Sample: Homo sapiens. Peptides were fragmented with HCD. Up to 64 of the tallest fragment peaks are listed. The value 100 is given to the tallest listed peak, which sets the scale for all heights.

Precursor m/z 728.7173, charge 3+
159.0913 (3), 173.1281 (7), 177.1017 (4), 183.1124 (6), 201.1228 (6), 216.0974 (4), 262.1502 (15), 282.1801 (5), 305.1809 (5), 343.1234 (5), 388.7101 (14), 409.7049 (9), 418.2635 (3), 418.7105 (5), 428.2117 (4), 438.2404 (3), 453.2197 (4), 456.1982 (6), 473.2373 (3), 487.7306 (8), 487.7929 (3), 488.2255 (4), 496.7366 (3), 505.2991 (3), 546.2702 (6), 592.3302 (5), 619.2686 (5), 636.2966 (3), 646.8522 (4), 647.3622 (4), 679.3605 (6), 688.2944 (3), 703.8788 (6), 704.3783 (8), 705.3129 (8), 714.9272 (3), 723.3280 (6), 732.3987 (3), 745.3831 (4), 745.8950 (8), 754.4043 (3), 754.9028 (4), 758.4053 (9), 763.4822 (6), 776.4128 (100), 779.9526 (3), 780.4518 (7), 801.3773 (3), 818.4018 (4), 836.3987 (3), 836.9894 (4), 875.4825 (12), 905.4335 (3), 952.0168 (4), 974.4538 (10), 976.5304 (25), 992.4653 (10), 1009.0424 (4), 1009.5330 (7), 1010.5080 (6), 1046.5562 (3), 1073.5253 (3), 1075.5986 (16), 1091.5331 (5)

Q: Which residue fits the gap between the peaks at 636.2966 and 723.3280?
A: The gap amounts to 87.0314; the matching residue is serine (S) at residue mass 87.0320.

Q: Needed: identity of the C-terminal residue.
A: Lysine, i.e. K.

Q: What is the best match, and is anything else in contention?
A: QSSGLYSLSSVVTVPSSSLGTK
Probability: 99%

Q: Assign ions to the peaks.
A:
y3	305.1809
y4	418.2635
y5	505.2991
y6	592.3302
y7	679.3605
y8	776.4128
y8++	388.7101
y9	875.4825
y9++	438.2404
y10	976.5304
y11	1075.5986
b2	216.0974
b5	473.2373
b6	636.2966
b7	723.3280
y4-NH3++	201.1228
y8-H2O	758.4053
b4-NH3	343.1234
b6-NH3	619.2686
b7-H2O	705.3129
b8-H2O	818.4018
b9-H2O	905.4335
b10-H2O	992.4653
b11-H2O	1091.5331

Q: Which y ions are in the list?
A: y3, y4, y5, y6, y7, y8, y9, y10 and y11.